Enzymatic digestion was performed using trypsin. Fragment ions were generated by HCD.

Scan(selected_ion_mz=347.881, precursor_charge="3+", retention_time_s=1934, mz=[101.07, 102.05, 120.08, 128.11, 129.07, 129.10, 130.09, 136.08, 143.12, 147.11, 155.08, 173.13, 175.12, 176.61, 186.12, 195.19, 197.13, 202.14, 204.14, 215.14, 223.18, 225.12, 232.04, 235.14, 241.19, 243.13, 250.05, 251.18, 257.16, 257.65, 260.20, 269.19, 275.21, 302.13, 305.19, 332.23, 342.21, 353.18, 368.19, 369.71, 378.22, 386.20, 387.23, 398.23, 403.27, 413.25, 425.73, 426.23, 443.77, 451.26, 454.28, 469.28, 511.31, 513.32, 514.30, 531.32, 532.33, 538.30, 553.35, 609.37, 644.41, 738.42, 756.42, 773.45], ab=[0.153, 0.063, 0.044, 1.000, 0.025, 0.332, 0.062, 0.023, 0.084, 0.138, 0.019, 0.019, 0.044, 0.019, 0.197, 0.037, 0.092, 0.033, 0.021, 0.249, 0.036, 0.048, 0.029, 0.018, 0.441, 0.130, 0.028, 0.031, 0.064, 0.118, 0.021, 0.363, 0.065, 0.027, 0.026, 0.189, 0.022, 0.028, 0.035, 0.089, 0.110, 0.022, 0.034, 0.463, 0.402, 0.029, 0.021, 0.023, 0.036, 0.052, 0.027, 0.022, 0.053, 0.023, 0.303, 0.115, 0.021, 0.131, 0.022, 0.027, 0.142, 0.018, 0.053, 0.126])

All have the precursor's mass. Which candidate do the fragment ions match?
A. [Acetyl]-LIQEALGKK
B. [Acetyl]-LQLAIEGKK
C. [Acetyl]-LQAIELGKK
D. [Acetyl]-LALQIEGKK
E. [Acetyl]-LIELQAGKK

E.

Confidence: confident, 99%
Annotated peaks:
immonium Q: 101.07
immonium E: 102.05
a1+: 128.11
int(AG): 129.07
y1-H2O+: 129.10
y1-NH3+: 130.09
y1+: 147.11
int(GK): 186.12
y4++: 202.14
int(IE-CO): 215.14
int(IE-H2O): 225.12
a2+: 241.19
int(IE): 243.13
b2-H2O+: 251.18
int(AGK): 257.16
y5-NH3++: 257.65
b2+: 269.19
y2+: 275.21
y3+: 332.23
prec-NH3+++: 342.21
y7-H2O++: 378.22
y7++: 387.23
b3+: 398.23
y4+: 403.27
y8++: 443.77
b4+: 511.31
y5-NH3+: 514.30
y5+: 531.32
y6+: 644.41
y7-NH3+: 756.42
y7+: 773.45